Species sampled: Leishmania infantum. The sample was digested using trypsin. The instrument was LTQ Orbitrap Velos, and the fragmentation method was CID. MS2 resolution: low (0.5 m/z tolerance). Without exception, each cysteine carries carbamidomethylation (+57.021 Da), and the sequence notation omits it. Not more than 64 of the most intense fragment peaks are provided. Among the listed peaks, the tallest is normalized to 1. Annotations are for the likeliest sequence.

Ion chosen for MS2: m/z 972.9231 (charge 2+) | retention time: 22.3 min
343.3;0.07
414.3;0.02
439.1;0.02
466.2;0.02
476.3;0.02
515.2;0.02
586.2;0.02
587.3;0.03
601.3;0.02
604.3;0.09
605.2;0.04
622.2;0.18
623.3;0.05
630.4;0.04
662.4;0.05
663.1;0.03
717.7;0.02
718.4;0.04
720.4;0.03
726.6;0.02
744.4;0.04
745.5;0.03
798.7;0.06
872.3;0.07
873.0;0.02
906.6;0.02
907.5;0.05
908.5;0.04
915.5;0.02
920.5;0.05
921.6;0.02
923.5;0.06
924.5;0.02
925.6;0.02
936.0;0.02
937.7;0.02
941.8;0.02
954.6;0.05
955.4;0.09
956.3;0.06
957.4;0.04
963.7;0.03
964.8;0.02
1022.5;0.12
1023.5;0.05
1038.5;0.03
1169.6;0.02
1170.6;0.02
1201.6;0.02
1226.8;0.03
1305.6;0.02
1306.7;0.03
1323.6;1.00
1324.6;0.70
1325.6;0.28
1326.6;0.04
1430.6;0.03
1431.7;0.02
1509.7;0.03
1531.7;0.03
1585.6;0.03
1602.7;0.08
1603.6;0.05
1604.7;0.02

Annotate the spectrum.
mz,ion
343.3,y3 +PAR
414.3,y4 +A
515.2,y5 +T
630.4,y6 +D
744.4,y7 +N
907.5,y8 +Y
1022.5,y9 +D
1169.6,y10 +F
1323.6,y12 +PG
662.4,y12++
622.2,b6
923.5,b9 +PGF
1038.5,b10 +D
1201.6,b11 +Y
1430.6,b13 +ND
1531.7,b14 +T
1602.7,b15 +A
1305.6,y12-H2O
476.3,b5-H2O
604.3,b6-H2O
1585.6,b15-NH3
623.3,b6 13C
924.5,b9 13C
1023.5,y9 13C
1170.6,y10 13C
1324.6,y12 13C
1431.7,b13 13C
1603.6,b15 13C

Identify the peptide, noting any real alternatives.
SDFSGQPGFDYNDTAPAR
How sure: 0.99

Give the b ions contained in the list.
b6, b9, b10, b11, b13, b14 and b15.